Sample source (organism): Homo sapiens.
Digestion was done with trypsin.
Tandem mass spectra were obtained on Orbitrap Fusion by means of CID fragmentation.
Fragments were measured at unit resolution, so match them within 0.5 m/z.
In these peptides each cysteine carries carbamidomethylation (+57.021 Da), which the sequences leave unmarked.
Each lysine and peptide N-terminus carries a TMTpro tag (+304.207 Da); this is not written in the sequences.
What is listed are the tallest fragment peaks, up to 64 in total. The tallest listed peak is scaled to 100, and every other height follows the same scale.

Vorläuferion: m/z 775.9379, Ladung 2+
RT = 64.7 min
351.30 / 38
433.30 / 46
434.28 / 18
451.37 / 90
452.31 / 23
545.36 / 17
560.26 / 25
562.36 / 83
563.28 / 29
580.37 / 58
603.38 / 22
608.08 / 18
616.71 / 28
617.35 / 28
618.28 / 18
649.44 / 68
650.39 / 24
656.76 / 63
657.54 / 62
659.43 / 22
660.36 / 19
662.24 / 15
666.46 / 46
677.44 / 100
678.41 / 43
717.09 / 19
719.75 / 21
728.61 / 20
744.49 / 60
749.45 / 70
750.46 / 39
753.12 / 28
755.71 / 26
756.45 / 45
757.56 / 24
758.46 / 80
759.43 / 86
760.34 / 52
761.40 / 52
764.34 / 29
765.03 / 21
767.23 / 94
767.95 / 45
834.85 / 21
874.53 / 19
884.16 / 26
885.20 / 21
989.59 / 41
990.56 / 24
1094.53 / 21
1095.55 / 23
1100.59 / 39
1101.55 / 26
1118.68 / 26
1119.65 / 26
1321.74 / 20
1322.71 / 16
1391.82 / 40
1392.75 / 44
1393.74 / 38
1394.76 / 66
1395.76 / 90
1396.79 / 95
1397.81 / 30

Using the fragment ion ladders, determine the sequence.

The precursor is at m/z 775.9379, its charge is 2+, and its neutral mass is 1549.861 Da.

Start at 19.018 (water plus a proton) and follow the y series from the C-terminus:
y1 451.37: +432.35 = K(+304.21)
y2 580.37: +129.00 = E
y3 677.44: +97.07 = P
y 989.59: +312.15 = a mass that would fit R + R
y 1118.68: +129.09 = E
From the final y ion to the whole peptide (MH+): 432.19 = Q with the terminal +304.21

b series | from N-terminus | start H+ (1.007):
b1 433.30: +432.29 = Q with the terminal +304.21
b2 562.36: +129.06 = E
b3 649.44: +87.08 = S
b5 874.53: +225.09 = a gap that may be P + Q (this step gives no order)
b7 1100.59: +226.06 = a gap that may be E + P, or L/I + L/I (this step gives no order)
From the end of the b ladder to the whole peptide (MH+, less water): 432.27 = K(+304.21)

The steps fix QES<225.09>PEK, where a mass stands for residues that they leave open.

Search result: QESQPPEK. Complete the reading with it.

QP weighs 225.111, for the gap of 225.09.
The peptide's calculated mass is 1549.860 Da.

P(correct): 99%
Ion assignments:
m/z 451.37: y1
m/z 580.37: y2
m/z 677.44: y3
m/z 989.59: y6
m/z 1118.68: y7
m/z 433.30: b1
m/z 562.36: b2
m/z 649.44: b3
m/z 874.53: b5
m/z 1100.59: b7
m/z 659.43: y3-H2O
m/z 545.36: b2-NH3
m/z 759.43: b4-H2O
m/z 767.23: prec-H2O^2
m/z 452.31: y1+i
m/z 563.28: b2+i
m/z 650.39: b3+i
m/z 678.41: y3+i
m/z 760.34: b4-H2O+i
m/z 990.56: y6+i
m/z 1101.55: b7+i